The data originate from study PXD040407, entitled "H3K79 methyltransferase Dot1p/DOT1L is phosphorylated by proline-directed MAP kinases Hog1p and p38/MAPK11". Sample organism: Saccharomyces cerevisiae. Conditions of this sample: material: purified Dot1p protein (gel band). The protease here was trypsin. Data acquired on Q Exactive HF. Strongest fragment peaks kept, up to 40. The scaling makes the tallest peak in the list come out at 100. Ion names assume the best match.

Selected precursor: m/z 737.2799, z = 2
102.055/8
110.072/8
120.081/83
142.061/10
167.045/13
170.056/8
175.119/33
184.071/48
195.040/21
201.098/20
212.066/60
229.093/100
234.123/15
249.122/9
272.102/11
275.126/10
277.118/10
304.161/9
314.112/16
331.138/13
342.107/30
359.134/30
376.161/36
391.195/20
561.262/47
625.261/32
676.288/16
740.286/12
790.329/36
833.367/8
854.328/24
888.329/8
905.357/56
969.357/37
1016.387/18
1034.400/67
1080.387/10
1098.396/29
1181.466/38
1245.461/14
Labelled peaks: y1 175.119, y2 304.161, y3 391.195, y5 625.261, y6 740.286, y7 854.328, y8 969.357, y9 1098.396, y10 1245.461, b2 229.093, b3 376.161, y5-CH4SO 561.262, y6-CH4SO 676.288, y7-CH4SO 790.329, y8-CH4SO 905.357, y9-CH4SO 1034.400, y9-H2O 1080.387, y10-CH4SO 1181.466, b2-NH3 212.066, b3-NH3 359.134, a2 201.098, internal FE-CO 249.122, internal FE 277.118, imm(E) 102.055, imm(F) 120.081
First choice: NNFEDNDSM(ox)SER (very high)
Modifications: oxidation on M9 | Error: -1.5 ppm | Taxon: Saccharomyces cerevisiae | Observed mass: 1472.545 Da | Order taken from the database: S8-M9